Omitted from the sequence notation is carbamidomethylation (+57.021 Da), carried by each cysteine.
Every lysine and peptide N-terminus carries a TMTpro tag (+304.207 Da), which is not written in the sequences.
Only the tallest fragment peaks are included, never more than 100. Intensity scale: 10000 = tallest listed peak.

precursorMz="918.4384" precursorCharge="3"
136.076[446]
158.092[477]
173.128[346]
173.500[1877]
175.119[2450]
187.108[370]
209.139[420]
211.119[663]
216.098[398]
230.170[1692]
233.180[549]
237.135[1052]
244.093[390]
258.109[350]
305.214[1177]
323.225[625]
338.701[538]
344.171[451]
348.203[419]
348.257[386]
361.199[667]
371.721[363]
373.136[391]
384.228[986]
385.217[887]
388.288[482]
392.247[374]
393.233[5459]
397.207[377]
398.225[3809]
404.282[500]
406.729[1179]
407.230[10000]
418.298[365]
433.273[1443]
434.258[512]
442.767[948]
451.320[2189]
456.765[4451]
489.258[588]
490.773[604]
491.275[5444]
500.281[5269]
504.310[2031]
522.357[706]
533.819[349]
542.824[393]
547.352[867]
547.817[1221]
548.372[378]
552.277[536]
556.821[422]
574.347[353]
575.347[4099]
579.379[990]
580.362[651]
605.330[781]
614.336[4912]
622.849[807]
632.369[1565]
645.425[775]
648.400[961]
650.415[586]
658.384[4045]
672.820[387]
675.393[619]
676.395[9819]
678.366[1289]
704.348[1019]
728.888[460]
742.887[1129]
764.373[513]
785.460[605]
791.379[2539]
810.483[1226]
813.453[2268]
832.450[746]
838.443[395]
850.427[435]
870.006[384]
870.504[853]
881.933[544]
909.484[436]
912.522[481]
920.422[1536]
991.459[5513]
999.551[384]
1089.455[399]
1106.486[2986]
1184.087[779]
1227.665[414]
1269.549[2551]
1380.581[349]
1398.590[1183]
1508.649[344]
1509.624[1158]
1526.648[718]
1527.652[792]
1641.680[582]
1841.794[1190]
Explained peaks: 175.119: y1 +R, 361.199: y2 +W, 489.258: y3 +Q, 704.348: y5 +SQ, 791.379: y6 +S, 920.422: y7 +E, 991.459: y8 +A, 1106.486: y9 +D, 1269.549: y10 +Y, 1398.590: y11 +E, 1526.648: y12 +Q, 1641.680: y13 +D, 1841.794: y15 +SL, 433.273: b1 +Q, 504.310: b2 +A, 575.347: b3 +A, 676.395: b4 +T, 813.453: b5 +H, 407.230: b5(2+), 912.522: b6 +V, 456.765: b6(2+), 999.551: b7 +S, 500.281: b7(2+), 556.821: b8(2+) +L, 1227.665: b9 +D, 614.336: b9(2+), 678.366: b10(2+) +Q, 742.887: b11(2+) +E, 881.933: b13(2+) +YD, 158.092: y1-NH3, 344.171: y2-NH3, 1089.455: y9-NH3, 1380.581: y11-H2O, 1508.649: y12-H2O, 1509.624: y12-NH3, 658.384: b4-H2O, 398.225: b5-H2O(2+), 491.275: b7-H2O(2+), 547.817: b8-H2O(2+), 605.330: b9-H2O(2+), 547.352: a3, 648.400: a4, 785.460: a5, 187.108: internal-VS, 209.139: internal-HV-CO, 216.098: internal-SQ, 237.135: internal-HV, 244.093: internal-DQ, 258.109: internal-QE, 373.136: internal-DQE, 136.076: imm(Y), 305.214: cleaved tag, 1527.652: y12 13C
Proposed peptides:
- QAATHVSLDQEYDAESSQQWR [very strong, 99%]
Formula: C111[13C]7H178N32[15N]2O42
Matched intensity: 72%
Bonds covered: 19 of 20
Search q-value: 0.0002
Protein: Trafficking protein particle complex subunit 8 (Trappc8, F1M9W9)
Protein's organism: Rattus norvegicus

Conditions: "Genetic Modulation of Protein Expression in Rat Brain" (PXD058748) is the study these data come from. Sample from Rattus norvegicus. Conditions of this sample: material: whole brain. Protein cleavage by trypsin. Precursors were fragmented using HCD; instrument: Orbitrap Fusion.